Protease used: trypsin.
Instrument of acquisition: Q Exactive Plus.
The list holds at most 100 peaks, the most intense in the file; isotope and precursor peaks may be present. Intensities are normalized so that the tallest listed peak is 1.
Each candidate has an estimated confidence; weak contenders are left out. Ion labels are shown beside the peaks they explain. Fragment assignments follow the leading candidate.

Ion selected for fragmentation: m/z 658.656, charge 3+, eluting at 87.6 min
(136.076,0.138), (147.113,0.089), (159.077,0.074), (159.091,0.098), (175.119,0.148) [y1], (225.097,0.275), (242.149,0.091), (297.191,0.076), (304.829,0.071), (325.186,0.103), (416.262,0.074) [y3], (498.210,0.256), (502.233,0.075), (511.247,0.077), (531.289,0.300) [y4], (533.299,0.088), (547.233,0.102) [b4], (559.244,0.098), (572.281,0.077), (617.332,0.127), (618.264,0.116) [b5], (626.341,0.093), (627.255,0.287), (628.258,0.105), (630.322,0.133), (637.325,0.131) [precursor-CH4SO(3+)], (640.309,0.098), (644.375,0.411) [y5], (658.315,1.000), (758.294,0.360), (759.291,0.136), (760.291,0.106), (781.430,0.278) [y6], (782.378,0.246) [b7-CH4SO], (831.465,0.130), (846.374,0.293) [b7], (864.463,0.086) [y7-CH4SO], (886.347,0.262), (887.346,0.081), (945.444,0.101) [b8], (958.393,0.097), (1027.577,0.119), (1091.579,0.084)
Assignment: RQM(ox)DAIDVTM(ox)HLDQLR
Posterior probability: 0.99
Molecular formula: C80H136N26O28S2 | Calculated mass: 1972.9459 Da | Intensity explained: 32% | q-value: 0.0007 | Measured neutral mass: 1972.946 Da